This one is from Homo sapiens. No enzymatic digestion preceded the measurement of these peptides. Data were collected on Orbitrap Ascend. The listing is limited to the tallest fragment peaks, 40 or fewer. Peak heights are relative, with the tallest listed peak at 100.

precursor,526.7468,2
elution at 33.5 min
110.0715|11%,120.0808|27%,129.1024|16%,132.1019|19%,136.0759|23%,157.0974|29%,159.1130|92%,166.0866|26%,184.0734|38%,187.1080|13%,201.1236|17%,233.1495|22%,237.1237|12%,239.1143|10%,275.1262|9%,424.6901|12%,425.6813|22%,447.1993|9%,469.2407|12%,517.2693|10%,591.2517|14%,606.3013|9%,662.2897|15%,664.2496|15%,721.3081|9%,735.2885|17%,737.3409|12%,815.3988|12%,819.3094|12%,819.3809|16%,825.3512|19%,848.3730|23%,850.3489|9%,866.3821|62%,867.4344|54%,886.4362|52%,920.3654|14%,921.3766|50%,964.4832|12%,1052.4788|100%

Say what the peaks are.
110.0715 is imm(H) | 132.1019 is y_1 | 159.1130 is a_2 | 187.1080 is b_2 | 424.6901 is y_7-18^2 | 425.6813 is b_7^2 | 469.2407 is y_4 | 606.3013 is y_5 | 721.3081 is b_6 | 737.3409 is y_6 | 848.3730 is y_7-18 | 850.3489 is b_7 | 866.3821 is y_7 | 1052.4788 is precursor

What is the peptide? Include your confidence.
#1 SVEMHHEAL [0.99]
Likely co-fragmented peptide: EVYAGSHQY, charge 2, m/z 527.24; its peaks: 447.1993 is y_3 | 591.2517 is y_5 | 662.2897 is y_6 | 825.3512 is y_7